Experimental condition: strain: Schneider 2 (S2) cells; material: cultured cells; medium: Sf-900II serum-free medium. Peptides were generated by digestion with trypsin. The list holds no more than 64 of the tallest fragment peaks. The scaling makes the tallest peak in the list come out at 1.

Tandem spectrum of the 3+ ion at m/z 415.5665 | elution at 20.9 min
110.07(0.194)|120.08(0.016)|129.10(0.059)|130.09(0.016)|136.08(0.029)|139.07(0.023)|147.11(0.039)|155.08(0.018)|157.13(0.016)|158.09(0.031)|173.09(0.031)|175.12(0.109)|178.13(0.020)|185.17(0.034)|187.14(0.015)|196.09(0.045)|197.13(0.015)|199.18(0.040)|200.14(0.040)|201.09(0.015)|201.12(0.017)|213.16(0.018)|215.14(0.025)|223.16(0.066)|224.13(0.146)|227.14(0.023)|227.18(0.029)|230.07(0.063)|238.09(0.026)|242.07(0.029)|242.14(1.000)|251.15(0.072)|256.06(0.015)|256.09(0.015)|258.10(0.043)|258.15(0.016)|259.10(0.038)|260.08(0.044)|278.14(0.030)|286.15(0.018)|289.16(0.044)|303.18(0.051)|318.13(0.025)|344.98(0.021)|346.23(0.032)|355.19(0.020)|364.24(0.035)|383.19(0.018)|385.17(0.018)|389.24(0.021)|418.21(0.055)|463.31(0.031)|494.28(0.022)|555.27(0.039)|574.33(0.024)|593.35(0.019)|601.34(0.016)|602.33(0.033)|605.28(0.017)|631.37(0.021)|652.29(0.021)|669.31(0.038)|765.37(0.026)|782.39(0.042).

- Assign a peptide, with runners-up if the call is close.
  HLLVINHENR [0.99]

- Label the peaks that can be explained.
  175.12 = y1, 289.16 = y2, 418.21 = y3, 555.27 = y4, 278.14 = y4^2+, 669.31 = y5, 782.39 = y6, 251.15 = b2, 364.24 = b3, 463.31 = b4, 158.09 = y1-NH3, 765.37 = y6-NH3, 383.19 = y6-NH3^2+, 346.23 = b3-H2O, 223.16 = a2, 110.07 = Imm-H

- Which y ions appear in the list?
  y1, y2, y3, y4, y5 and y6.

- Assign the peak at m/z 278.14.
  The peak at m/z 278.14 is y4^2+: the last 4 residues (HENR), charge 2+.

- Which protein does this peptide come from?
  Chloride channel protein (ClC-b, Q7JZ25), residues 791 to 800.

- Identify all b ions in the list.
  b2, b3 and b4.